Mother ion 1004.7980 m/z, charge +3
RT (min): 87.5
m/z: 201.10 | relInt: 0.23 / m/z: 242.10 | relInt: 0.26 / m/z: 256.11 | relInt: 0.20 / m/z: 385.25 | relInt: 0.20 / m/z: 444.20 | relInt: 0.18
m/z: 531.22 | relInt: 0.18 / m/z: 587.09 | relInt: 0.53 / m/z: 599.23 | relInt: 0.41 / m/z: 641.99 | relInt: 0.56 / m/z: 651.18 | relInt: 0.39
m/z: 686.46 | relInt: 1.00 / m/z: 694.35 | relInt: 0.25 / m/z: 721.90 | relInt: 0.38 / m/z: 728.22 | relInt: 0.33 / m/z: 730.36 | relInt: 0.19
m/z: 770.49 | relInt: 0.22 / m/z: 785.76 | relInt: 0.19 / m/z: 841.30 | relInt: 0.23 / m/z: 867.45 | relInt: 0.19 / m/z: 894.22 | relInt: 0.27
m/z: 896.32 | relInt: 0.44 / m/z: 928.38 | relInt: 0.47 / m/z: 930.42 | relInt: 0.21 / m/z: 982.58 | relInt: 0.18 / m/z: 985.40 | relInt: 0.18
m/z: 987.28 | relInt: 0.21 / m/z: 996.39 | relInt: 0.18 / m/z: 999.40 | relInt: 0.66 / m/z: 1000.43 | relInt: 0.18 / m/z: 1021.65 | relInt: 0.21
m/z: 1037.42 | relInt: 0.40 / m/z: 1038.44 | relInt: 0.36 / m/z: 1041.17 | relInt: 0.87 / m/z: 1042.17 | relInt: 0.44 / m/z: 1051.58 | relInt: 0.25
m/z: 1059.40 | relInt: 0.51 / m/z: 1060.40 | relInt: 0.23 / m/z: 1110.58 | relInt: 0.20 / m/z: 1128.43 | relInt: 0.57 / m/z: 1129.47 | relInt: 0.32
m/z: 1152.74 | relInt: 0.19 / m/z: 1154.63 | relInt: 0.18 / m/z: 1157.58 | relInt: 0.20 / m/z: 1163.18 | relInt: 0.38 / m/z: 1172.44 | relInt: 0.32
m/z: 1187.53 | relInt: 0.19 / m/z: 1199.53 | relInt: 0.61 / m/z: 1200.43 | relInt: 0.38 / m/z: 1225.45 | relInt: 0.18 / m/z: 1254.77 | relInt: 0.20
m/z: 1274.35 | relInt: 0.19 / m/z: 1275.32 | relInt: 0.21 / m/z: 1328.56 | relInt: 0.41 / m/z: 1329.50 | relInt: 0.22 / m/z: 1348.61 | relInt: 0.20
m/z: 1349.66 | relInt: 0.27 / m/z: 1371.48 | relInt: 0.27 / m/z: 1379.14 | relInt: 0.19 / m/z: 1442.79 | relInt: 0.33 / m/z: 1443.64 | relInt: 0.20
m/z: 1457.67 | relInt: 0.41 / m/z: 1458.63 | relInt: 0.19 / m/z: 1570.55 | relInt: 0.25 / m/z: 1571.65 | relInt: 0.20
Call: (fo)-QVEQEKC(cam)ELQAALEEAEASLEHEEGK 45%; alternatively (fo)-QVEQEKC(cam)EIQAALEEAEASLEHEEGK 45%
Leucine and isoleucine cannot be told apart here.
Neutral mass: 3011.372 Da
Fragment matches (top candidate): 256.11 b2, 385.25 b3, 444.20 y4-H2O, 599.23 y5, 686.46 b11 2+, 721.90 b12 2+, 728.22 y6, 785.76 y14 2+, 841.30 y7, 894.22 b23 3+, 928.38 y8, 930.42 b7, 999.40 y9, 1000.43 y9 13C, 1059.40 b8, 1060.40 b8 13C, 1128.43 y10, 1129.47 y10 13C, 1172.44 b9, 1199.53 y11, 1200.43 y11 13C, 1328.56 y12, 1329.50 y12 13C, 1371.48 b11, 1379.14 y24 2+, 1457.67 y13, 1458.63 y13 13C, 1570.55 y14, 1571.65 y14 13C

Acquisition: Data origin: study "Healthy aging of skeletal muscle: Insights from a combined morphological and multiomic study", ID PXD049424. Taxon: Homo sapiens. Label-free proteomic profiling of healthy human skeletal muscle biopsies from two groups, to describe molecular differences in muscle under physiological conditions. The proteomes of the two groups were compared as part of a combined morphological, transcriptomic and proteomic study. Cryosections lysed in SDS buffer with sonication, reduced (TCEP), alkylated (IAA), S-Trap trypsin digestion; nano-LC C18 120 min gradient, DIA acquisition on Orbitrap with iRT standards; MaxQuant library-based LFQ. The sample: material: skeletal muscle biopsy; clinical group: healthy (no neuromuscular disorder); extract: whole tissue protein lysate, tryptic digest. enzyme=trypsin. Fragmentation: HCD; instrument: Orbitrap Fusion Lumos. Fragment tolerance: 0.5 m/z.